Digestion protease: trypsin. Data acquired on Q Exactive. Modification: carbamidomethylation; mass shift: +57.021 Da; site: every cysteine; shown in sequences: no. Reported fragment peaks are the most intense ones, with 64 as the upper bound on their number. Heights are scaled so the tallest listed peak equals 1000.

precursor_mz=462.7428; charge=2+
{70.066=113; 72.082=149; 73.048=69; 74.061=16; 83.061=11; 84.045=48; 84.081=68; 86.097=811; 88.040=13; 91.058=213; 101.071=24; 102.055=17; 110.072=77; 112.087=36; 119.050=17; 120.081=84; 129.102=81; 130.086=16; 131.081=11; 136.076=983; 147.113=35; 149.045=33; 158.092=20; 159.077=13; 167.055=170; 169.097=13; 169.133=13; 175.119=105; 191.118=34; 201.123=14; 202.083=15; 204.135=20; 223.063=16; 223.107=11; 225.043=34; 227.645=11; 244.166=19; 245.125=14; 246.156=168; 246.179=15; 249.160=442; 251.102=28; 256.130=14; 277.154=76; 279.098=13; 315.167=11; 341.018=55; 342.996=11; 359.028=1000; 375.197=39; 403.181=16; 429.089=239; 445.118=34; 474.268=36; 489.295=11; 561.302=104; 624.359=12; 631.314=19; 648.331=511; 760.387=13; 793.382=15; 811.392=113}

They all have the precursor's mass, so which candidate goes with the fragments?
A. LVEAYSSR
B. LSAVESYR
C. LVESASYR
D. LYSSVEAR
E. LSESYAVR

Candidate D: LYSSVEAR. The b and y ion matches total 2 for A, 3 for B, 2 for C, 8 for D and 3 for E.

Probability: 99%
Annotated peaks: 175.12 is y1; 246.16 is y2; 375.20 is y3; 474.27 is y4; 561.30 is y5; 648.33 is y6; 811.39 is y7; 277.15 is b2; 158.09 is y1-NH3; 793.38 is y7-H2O; 249.16 is a2; 223.11 is int YS-CO; 251.10 is int YS; 403.18 is int SSVE; 72.08 is V immonium; 84.05 is E-H2O immonium; 86.10 is L/I immonium; 102.06 is E immonium; 112.09 is R-NH3 immonium; 136.08 is Y immonium